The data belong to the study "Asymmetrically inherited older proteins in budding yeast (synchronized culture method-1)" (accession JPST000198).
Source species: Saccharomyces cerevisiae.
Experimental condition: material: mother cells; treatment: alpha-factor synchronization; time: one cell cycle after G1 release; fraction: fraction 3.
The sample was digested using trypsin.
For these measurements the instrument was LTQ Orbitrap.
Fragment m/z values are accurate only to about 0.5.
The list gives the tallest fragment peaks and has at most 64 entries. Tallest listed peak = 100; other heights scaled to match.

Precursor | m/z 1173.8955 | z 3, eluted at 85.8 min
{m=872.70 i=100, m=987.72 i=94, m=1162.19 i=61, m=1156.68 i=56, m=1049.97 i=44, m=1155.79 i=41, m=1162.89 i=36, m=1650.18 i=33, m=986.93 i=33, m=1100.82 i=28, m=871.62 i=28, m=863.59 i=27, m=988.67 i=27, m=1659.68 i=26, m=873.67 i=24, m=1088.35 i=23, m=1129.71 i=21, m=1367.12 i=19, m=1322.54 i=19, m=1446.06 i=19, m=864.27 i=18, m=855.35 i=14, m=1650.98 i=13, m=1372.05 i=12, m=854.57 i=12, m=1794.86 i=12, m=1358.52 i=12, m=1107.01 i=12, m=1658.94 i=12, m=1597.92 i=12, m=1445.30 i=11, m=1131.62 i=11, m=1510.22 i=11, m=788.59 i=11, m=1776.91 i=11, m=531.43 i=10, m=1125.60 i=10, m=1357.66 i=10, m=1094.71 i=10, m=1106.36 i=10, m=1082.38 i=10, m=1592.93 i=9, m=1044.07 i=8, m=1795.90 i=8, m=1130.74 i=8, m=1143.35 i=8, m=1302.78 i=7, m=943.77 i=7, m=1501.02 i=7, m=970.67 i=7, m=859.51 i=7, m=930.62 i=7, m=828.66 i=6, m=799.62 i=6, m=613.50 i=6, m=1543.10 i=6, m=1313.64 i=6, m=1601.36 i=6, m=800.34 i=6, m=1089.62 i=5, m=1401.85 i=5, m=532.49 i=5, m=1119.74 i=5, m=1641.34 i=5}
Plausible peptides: {"EEDKEFVNNMWAWDKPVVVNGEDKEIVDGK": 0.99}
PTMs: none
Explained intensity: 27%
Bond coverage: 13 of 29
Neutral mass: 3518.665 Da
Order not fixed by the main ion series: E1-K4, N8-D14, P16-V17, V19-N20, G21-D23, K24-E25, I26-V27, G29-K30
Fragment matches: y19++ or y27+++ at 1049.97 | b28-H2O++ or b28-NH3++ at 1650.18 | y16++ at 863.59 | b9-NH3 or y28+++ at 1088.35 | y23++ at 1322.54 | y24++ at 1372.05 | y16-H2O++ at 854.57 | b14 at 1794.86 | b28++ at 1658.94 | y15 at 1597.92 | y25++ at 1445.30 | y26++ at 1510.22 | y7 at 788.59 | y5 at 531.43 | b23-H2O++ at 1357.66 | b28+++ at 1106.36 | b14 isotope at 1795.90 | y12 at 1302.78 | b7-H2O at 859.51 | y15++ at 799.62 | b27++ at 1601.36 | y10 at 1089.62 | y13 at 1401.85